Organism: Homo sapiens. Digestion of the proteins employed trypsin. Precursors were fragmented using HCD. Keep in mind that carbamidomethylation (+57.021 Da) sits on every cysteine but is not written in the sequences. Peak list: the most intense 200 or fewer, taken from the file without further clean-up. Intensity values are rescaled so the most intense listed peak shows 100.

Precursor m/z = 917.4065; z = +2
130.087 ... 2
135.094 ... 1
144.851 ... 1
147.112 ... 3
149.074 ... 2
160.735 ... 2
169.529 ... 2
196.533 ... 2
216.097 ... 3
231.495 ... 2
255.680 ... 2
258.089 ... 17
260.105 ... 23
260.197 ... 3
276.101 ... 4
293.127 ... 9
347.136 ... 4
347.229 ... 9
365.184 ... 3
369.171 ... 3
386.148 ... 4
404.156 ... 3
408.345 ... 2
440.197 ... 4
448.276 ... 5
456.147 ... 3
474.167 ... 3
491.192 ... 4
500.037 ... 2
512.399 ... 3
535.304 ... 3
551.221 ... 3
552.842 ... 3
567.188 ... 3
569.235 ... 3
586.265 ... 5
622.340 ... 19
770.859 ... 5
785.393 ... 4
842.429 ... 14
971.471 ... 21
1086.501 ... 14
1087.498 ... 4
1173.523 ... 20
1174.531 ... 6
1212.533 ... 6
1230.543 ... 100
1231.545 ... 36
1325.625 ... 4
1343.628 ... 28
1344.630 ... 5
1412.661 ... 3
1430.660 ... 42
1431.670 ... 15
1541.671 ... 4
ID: GSMQSLGSDEGYSSTSIK (near certain, 99%)
Modified residues: none | Mass error: -6.2 ppm | Taxon: Homo sapiens | Order taken from the database: G1-M3
Labelled peaks: 147.112 -> y1+ | 260.197 -> y2+ | 347.229 -> y3+ | 448.276 -> y4+ | 535.304 -> y5+ | 622.340 -> y6+ | 785.393 -> y7+ | 842.429 -> y8+ | 971.471 -> y9+ | 1086.501 -> y10+ | 1173.523 -> y11+ | 1230.543 -> y12+ | 1343.628 -> y13+ | 1430.660 -> y14+ | 276.101 -> b3+ | 404.156 -> b4+ | 491.192 -> b5+ | 130.087 -> y1-NH3+ | 1212.533 -> y12-H2O+ | 1325.625 -> y13-H2O+ | 1412.661 -> y14-H2O+ | 770.859 -> y15-H2O++ | 258.089 -> b3-H2O+ | 386.148 -> b4-H2O+ | 474.167 -> b5-NH3+ | 586.265 -> b6-H2O+ | 216.097 -> QS internal | 260.105 -> MQ internal | 347.136 -> SMQ internal | 1087.498 -> y10+ 13C | 1174.531 -> y11+ 13C | 1231.545 -> y12+ 13C | 1344.630 -> y13+ 13C | 1431.670 -> y14+ 13C